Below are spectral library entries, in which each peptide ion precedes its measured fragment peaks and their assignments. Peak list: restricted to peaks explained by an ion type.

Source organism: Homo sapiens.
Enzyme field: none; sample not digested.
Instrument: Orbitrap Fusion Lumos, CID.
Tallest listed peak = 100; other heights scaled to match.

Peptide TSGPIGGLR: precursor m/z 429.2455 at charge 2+
161.092	12	a2
189.087	23	b2
228.098	9	b3-H2O
306.695	22	y6++
335.205	65	y7++
345.224	9	y3
378.721	11	y8++
402.246	43	y4
456.244	9	b5
515.329	9	y5
612.382	24	y6
669.404	100	y7
Match confidence: 0.99

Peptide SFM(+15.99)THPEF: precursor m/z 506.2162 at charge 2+
207.113	56	a2
235.108	23	b2
392.181	44	y3
620.248	32	b5
630.290	34	y5
759.315	31	y6-H2O
777.325	100	y6
846.340	27	b7
Match confidence: 0.99